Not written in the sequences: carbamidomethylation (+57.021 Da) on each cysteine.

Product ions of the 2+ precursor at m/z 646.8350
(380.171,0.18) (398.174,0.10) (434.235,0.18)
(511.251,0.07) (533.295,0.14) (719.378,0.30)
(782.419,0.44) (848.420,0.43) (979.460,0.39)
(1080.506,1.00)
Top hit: VLTMEWVEGTK (firm)
Modified residues: none
Elemental formula: C58H93N13O18S
Error: +5.6 ppm
Explained intensity: 70%
Cleavages seen: 5 of 10
Neutral mass: 1291.655 Da
Explained peaks: 533.295 y5, 719.378 y6, 848.420 y7, 979.460 y8, 1080.506 y9

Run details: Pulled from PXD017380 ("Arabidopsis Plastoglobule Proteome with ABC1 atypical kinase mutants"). Species sampled: Arabidopsis thaliana. Conditions of this sample: strain: Col-0; time: 2.5 weeks growth; medium: soil, 16 hour photoperiod. The digesting enzyme was trypsin. Instrument = Q Exactive.